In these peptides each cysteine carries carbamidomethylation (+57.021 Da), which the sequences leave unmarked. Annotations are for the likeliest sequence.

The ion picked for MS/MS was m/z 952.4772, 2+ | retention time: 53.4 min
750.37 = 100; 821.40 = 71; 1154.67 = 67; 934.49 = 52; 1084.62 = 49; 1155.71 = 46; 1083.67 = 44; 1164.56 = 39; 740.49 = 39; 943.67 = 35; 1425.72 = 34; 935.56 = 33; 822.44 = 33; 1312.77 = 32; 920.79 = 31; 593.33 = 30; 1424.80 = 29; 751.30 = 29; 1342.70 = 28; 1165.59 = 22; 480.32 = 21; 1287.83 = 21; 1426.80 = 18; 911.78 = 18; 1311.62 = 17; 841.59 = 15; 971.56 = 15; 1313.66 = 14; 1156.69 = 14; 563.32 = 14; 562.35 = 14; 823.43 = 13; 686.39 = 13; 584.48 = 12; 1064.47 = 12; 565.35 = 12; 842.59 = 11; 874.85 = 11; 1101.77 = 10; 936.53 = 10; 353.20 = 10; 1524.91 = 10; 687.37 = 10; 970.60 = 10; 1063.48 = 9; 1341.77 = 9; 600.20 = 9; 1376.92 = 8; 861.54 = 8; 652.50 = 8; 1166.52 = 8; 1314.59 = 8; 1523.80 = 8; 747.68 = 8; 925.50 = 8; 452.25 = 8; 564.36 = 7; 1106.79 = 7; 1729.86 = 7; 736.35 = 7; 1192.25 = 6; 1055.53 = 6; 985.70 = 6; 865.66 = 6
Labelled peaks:
m/z 353.20: a4
m/z 452.25: a5
m/z 480.32: b5
m/z 565.35: a6
m/z 593.33: b6
m/z 740.49: b7
m/z 750.37: y6
m/z 751.30: y6 M+1
m/z 821.40: y7
m/z 822.44: y7 M+1
m/z 841.59: b8
m/z 934.49: y8
m/z 935.56: y8 M+1
m/z 943.67: prec-H2O²⁺
m/z 970.60: b9
m/z 1055.53: a10
m/z 1063.48: y9
m/z 1083.67: b10
m/z 1154.67: b11
m/z 1155.71: b11 M+1
m/z 1164.56: y10
m/z 1165.59: y10 M+1
m/z 1311.62: y11
m/z 1424.80: y12
m/z 1523.80: y13
Proposed peptides: {"GVSHVLFTEIAPMM[Oxidation]AER": "about even, 50%", "GVSHVLFTEIAPM[Oxidation]MAER": "about even, 50%"}
Protein: Large ribosomal subunit protein bL17 (rplQ, A0A9X5LW11); Precursor neutral mass: 1902.940 Da

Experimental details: The sample was taken from Cutibacterium granulosum DSM 20700. Protease: trypsin. The fragmentation method was CID, and the measurements were made on Orbitrap Fusion Lumos. The fragment scans are low resolution (about ±0.5 m/z).